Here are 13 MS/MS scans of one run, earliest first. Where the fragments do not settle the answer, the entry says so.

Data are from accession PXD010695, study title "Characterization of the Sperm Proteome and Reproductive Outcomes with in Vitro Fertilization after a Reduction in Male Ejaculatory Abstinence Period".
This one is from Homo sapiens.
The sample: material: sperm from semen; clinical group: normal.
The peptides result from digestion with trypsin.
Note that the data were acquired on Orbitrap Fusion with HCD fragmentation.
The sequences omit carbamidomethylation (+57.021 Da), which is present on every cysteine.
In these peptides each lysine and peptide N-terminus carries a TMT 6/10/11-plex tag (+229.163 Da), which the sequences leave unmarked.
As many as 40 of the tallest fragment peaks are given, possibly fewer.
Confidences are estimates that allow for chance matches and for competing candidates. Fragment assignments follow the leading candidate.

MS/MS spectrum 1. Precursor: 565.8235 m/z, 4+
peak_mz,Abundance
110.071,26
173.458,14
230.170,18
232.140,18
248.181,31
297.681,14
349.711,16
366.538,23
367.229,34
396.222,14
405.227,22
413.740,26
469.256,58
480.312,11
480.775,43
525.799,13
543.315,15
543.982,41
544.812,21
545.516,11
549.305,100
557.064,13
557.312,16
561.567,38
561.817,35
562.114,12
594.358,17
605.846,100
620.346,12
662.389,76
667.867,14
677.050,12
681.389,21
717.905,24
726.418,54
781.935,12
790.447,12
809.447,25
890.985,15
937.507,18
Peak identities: {"y2": 232.14, "y6^2": 480.78, "y7^2": 549.31, "y7^3": 366.54, "y8^2": 605.85, "y9^2": 662.39, "y10^2": 726.42, "y11^2": 790.45, "y14^2": 890.99, "b1": 367.23, "b2": 480.31, "b4": 594.36, "b4^2": 297.68, "b5": 681.39, "b6": 809.45, "b6^2": 405.23, "b7": 937.51, "b7^2": 469.26, "b8^2": 525.80, "b14^3": 677.05, "y10-NH3^2": 717.91, "y11-NH3^2": 781.94, "b6-H2O^2": 396.22, "precursor-NH3^4": 561.57, "imm H": 110.07, "whole tag": 230.17, "precursor-NH3^4 M+1": 561.82}
Top candidate: HLGGSQQLLHNKQEGR (near certain, 99%)
Formula: C91[13C]8H164N30[15N]2O28 | Precursor mass error: +2.1 ppm | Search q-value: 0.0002 | Species: Homo sapiens | Observed mass: 2259.265 Da

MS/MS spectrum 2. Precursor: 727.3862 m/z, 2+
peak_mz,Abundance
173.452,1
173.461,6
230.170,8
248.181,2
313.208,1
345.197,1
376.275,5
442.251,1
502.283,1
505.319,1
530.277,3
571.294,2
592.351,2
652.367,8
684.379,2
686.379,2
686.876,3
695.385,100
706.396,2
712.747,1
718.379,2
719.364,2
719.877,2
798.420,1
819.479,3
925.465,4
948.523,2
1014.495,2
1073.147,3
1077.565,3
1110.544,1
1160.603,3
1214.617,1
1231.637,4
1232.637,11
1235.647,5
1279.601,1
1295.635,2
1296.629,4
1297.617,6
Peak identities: {"y1": 376.28, "y2": 505.32, "y3": 592.35, "y4": 706.40, "y5": 819.48, "y6": 948.52, "y7": 1077.57, "y7-H2O^2": 530.28, "b2-CH4SO": 442.25, "b3-CH4SO": 571.29, "b4-CH4SO": 684.38, "b5-CH4SO": 798.42, "b7-CH4SO": 1014.50, "precursor-CH4SO^2": 695.39, "precursor-H2O^2": 718.38, "whole tag": 230.17}
Top candidate: M(+15.99)EELNSEK (very likely, 90%)
Formula: C55[13C]8H106N12[15N]2O22S | Precursor mass error: +2.9 ppm | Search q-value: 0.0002 | Species: Homo sapiens | Observed mass: 1452.758 Da

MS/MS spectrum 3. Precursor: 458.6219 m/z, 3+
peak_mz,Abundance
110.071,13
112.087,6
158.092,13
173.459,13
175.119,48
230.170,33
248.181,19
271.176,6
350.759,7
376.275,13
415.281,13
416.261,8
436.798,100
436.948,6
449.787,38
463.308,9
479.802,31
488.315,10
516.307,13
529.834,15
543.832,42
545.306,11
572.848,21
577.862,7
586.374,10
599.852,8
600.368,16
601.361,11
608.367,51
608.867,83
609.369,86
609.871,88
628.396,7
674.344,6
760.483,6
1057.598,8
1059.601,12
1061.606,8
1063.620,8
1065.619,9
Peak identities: {"y1": 175.12, "y3": 416.26, "y4": 545.31, "y5": 674.34, "y6^2": 516.31, "b2^2": 350.76, "b3^2": 415.28, "b4^2": 479.80, "b5^2": 543.83, "b6^2": 600.37, "y1-NH3": 158.09, "y2-NH3": 271.18, "imm R-NH3": 112.09, "whole tag": 230.17}
Top candidate: LKEEQLR (near certain, 98%)
Formula: C55[13C]8H110N14[15N]2O17 | Precursor mass error: -0.4 ppm | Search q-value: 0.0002 | Species: Homo sapiens | Observed mass: 1372.844 Da

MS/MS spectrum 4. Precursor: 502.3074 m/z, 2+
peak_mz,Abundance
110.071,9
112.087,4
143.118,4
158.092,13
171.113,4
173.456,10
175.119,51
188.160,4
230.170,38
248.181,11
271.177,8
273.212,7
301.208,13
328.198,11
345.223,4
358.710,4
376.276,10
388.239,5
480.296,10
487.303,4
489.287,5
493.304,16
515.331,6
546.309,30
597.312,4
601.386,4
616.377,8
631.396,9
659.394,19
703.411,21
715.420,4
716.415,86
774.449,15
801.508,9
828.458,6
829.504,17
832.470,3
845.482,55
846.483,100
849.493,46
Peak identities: {"y1": 175.12, "y3": 345.22, "y5": 515.33, "y6": 616.38, "y7": 703.41, "b1": 301.21, "b2": 388.24, "b3": 489.29, "b4": 546.31, "b5": 659.39, "b6": 716.42, "b7": 829.50, "y1-NH3": 158.09, "y2-NH3": 271.18, "y3-NH3": 328.20, "a1": 273.21, "a5": 631.40, "a7": 801.51, "precursor-H2O^2": 493.30, "internal GL-CO": 143.12, "internal GL": 171.11, "imm R-NH3": 112.09, "whole tag": 230.17}
Top candidate: ASTGLGIR (near certain, 99%)
Formula: C40[13C]4H79N12[15N]O13 | Precursor mass error: -2.2 ppm | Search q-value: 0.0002 | Species: Homo sapiens | Observed mass: 1002.600 Da

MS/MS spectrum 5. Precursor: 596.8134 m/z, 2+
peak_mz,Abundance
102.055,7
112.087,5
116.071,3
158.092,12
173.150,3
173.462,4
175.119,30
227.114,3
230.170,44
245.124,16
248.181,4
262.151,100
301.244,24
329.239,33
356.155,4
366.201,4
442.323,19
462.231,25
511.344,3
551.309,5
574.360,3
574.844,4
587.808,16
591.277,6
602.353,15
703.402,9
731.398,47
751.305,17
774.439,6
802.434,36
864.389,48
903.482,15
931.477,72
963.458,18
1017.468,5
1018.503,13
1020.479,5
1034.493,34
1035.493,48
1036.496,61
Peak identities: {"y1": 175.12, "y2": 262.15, "y4": 462.23, "y5": 591.28, "y6": 751.31, "y7": 864.39, "b1": 329.24, "b2": 442.32, "b3": 602.35, "b4": 731.40, "b5": 802.43, "b6": 931.48, "b7": 1018.50, "y1-NH3": 158.09, "y2-NH3": 245.12, "a1": 301.24, "a3": 574.36, "a4": 703.40, "a5": 774.44, "a6": 903.48, "precursor-H2O^2": 587.81, "imm E": 102.06, "imm R-NH3": 112.09, "whole tag": 230.17}
Top candidate: VLCEAESR (near certain, 99%)
Formula: C46[13C]4H86N13[15N]O17S | Precursor mass error: +0.2 ppm | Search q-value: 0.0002 | Species: Homo sapiens | Observed mass: 1191.612 Da

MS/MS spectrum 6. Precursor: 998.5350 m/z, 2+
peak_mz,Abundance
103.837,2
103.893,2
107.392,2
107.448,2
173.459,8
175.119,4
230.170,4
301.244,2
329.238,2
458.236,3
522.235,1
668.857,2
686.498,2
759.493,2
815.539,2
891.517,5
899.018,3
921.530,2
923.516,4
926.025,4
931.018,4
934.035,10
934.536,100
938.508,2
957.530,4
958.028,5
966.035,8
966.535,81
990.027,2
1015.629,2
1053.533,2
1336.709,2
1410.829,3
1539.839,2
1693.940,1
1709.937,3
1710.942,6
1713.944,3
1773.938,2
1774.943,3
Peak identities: {"y1": 175.12, "y4": 522.24, "b1": 329.24, "b2": 686.50, "b3": 815.54, "y4-CH4SO": 458.24, "b9-CH4SO": 1410.83, "a1": 301.24, "precursor-CH4SO^2": 966.54, "precursor-NH3^2": 990.03, "whole tag": 230.17}
Top candidate: VKEGM(+15.99)NIVEAM(+15.99)ER (very likely, 90%)
Formula: C78[13C]8H148N20[15N]2O27S2 | Precursor mass error: +1.0 ppm | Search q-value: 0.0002 | Species: Homo sapiens | Observed mass: 1995.055 Da

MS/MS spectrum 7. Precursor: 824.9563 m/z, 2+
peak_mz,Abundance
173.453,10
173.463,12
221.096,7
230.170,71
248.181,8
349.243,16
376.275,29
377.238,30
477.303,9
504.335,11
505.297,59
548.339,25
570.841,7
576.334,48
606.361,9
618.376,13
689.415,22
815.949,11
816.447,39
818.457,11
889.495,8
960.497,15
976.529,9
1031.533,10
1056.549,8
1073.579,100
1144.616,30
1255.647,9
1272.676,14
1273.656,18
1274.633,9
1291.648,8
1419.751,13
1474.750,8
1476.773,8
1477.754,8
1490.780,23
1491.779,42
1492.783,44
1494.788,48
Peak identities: {"y1": 376.28, "y2": 504.34, "y3": 618.38, "y4": 689.42, "y5": 818.46, "y6": 889.50, "y7": 976.53, "y8": 1073.58, "y9": 1144.62, "y10": 1272.68, "b1": 377.24, "b2": 505.30, "b3": 576.33, "b7": 960.50, "b8": 1031.53, "y8-NH3": 1056.55, "a1": 349.24, "a2": 477.30, "a3": 548.34, "precursor-H2O^2": 815.95, "precursor-NH3^2": 816.45, "whole tag": 230.17}
Top candidate: FQAPSAEANQK (near certain, 99%)
Formula: C67[13C]8H119N17[15N]2O22 | Precursor mass error: -0.3 ppm | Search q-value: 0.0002 | Species: Homo sapiens | Observed mass: 1647.898 Da

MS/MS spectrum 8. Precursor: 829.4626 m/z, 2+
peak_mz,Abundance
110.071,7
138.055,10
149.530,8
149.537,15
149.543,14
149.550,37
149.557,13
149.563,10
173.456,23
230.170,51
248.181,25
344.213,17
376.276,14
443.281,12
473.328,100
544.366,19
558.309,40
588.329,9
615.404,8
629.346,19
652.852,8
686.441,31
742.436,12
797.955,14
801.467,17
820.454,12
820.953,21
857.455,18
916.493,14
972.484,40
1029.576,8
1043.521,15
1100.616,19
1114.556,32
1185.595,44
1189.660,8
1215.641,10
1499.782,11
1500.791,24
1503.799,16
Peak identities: {"y1": 376.28, "y2": 473.33, "y3": 544.37, "y4": 615.40, "y5": 686.44, "y6": 801.47, "y7": 916.49, "y8": 1029.58, "y9": 1100.62, "y10": 1215.64, "b1": 344.21, "b2": 443.28, "b3": 558.31, "b4": 629.35, "b5": 742.44, "b6": 857.46, "b7": 972.48, "b8": 1043.52, "b9": 1114.56, "b10": 1185.60, "precursor-H2O^2": 820.45, "precursor-NH3^2": 820.95, "whole tag": 230.17}
Top candidate: NVDAIDDAAAPK (near certain, 99%)
Formula: C66[13C]8H122N16[15N]2O24 | Precursor mass error: +1.1 ppm | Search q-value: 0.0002 | Species: Homo sapiens | Observed mass: 1656.911 Da

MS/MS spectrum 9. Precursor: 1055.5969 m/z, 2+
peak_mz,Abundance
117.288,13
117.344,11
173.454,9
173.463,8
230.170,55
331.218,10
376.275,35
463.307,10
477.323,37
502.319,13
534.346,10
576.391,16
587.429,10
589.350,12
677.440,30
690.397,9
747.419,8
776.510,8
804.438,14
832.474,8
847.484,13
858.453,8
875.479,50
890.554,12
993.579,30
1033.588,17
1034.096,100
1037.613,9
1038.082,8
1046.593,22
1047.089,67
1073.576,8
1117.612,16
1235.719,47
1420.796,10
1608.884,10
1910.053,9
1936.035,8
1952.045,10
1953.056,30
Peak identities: {"y1": 376.28, "y2": 463.31, "y3": 534.35, "y8": 1117.61, "b1": 587.43, "b4": 993.58, "precursor-H2O^2": 1046.59, "precursor-NH3^2": 1047.09, "whole tag": 230.17}
Top candidate: KQYDSFTFTASK (very likely, 90%)
Formula: C89[13C]12H155N18[15N]3O27 | Precursor mass error: +3.7 ppm | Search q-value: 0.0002 | Observed mass: 2109.179 Da

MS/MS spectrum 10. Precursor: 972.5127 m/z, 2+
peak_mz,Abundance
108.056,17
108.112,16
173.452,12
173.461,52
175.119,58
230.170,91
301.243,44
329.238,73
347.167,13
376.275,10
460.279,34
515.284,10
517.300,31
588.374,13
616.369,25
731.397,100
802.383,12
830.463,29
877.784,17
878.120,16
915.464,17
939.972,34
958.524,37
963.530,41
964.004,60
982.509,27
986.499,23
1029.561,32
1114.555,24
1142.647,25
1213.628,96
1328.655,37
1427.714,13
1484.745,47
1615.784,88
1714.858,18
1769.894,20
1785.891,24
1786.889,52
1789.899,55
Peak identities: {"y1": 175.12, "y3": 347.17, "y7": 802.38, "y8": 915.46, "y9": 986.50, "y10": 1114.56, "y11": 1213.63, "y12": 1328.66, "y13": 1427.71, "y14": 1484.75, "y15": 1615.78, "b1": 329.24, "b2": 460.28, "b3": 517.30, "b4": 616.37, "b5": 731.40, "b6": 830.46, "b7": 958.52, "b8": 1029.56, "b9": 1142.65, "b15": 1769.89, "a1": 301.24, "a4": 588.37, "precursor-NH3^2": 964.00, "whole tag": 230.17}
Top candidate: VMGVDVQALNNQVGDR (near certain, 99%)
Formula: C78[13C]4H139N24[15N]O27S | Precursor mass error: +0.6 ppm | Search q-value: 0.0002 | Species: Homo sapiens | Observed mass: 1943.011 Da

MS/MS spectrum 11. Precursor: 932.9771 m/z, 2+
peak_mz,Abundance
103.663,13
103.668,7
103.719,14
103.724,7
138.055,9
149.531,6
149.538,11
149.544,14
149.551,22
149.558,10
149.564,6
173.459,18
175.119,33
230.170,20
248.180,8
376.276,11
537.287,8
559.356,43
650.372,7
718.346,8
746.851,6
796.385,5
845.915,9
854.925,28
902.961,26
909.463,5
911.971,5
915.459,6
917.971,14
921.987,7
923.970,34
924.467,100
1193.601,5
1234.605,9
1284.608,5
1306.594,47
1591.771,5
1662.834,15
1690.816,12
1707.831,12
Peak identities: {"y1": 175.12, "b4": 718.35, "b13": 1690.82, "precursor-H2O^2": 923.97, "precursor-NH3^2": 924.47, "whole tag": 230.17}
Top candidate: EETEVLEASLCSLR (toss-up, 60%)
Observed mass: 1863.940 Da

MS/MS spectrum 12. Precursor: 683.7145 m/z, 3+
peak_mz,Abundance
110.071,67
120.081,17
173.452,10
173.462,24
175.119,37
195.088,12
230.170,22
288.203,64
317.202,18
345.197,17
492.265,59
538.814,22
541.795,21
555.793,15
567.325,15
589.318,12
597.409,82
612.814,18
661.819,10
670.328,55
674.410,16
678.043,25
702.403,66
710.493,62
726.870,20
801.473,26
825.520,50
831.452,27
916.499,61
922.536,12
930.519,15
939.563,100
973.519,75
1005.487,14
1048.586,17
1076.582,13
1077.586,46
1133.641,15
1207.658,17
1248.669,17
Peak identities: {"y1": 175.12, "y2": 288.20, "y5": 597.41, "y6": 710.49, "y7": 825.52, "y8": 939.56, "y9^2": 538.81, "y10": 1133.64, "y10^2": 567.33, "y11": 1248.67, "b1": 345.20, "b2": 492.27, "b3": 589.32, "b4": 702.40, "b5": 801.47, "b6": 916.50, "b7": 973.52, "b8^2": 555.79, "b9^2": 612.81, "b10^2": 670.33, "b11^2": 726.87, "y8-NH3": 922.54, "b10-NH3^2": 661.82, "a1": 317.20, "a4": 674.41, "precursor-NH3^3": 678.04, "internal GH": 195.09, "imm H": 110.07, "imm F": 120.08, "whole tag": 230.17}
Top candidate: DFPLVDGHNDLPLVLR (near certain, 99%)
Formula: C91[13C]4H150N23[15N]O26 | Precursor mass error: -2.0 ppm | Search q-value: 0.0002 | Species: Homo sapiens | Observed mass: 2048.122 Da

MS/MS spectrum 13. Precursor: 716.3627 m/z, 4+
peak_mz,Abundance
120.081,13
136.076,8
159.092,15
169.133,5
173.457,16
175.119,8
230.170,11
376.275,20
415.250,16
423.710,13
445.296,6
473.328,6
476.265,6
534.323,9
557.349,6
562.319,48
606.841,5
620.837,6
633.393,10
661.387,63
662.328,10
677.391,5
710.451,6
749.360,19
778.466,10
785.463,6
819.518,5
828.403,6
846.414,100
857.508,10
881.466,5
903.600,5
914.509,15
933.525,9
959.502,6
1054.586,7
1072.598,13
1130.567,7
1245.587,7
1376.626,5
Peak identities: {"y1": 175.12, "y4": 476.27, "y6": 662.33, "y7": 749.36, "y8": 846.41, "y8^2": 423.71, "y9": 959.50, "y11": 1130.57, "y12": 1245.59, "y13": 1376.63, "b2": 415.25, "b3": 562.32, "b4": 661.39, "b6": 857.51, "b9": 1072.60, "y8-H2O": 828.40, "b9-H2O": 1054.59, "a3": 534.32, "a4": 633.39, "imm F": 120.08, "imm W": 159.09, "whole tag": 230.17}
Top candidate: GQFVPVGGTWVEMDGNLPSGEAMVR (very likely, 90%)
Formula: C123[13C]4H197N32[15N]O38S2 | Precursor mass error: +6.1 ppm | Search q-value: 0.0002 | Species: Homo sapiens | Observed mass: 2861.422 Da